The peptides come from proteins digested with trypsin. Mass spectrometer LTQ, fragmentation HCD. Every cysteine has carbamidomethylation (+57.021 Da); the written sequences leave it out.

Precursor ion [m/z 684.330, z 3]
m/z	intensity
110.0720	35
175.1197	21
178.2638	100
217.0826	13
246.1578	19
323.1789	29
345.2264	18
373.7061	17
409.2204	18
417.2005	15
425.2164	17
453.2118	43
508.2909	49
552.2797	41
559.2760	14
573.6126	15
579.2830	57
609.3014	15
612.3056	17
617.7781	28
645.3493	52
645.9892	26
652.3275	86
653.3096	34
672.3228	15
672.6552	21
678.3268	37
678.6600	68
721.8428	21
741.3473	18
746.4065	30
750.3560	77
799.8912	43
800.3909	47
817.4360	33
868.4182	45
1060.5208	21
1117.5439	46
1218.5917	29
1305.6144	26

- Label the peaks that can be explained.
  175.12,y1
246.16,y2
345.23,y3
508.29,y4
645.35,y5
323.18,y5++
373.71,y6++
817.44,y7
409.22,y7++
1060.52,y10
1117.54,y11
559.28,y11++
1218.59,y12
1305.61,y13
653.31,y13++
721.84,y14++
750.36,y15++
799.89,y16++
868.42,y17++
579.28,y17+++
612.31,y18+++
645.99,y19+++
217.08,b2
453.21,b4
552.28,b5
609.30,b6
417.20,b8++
617.78,b13++
741.35,y15-H2O++
425.22,a4
678.33,precursor-H2O+++
678.66,precursor-NH3+++
110.07,immonium H
800.39,y16++ isotope

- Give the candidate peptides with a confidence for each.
  N(deam)TVHVGHSTGGGEATHYVAR
Confidence: strong
Other contenders: -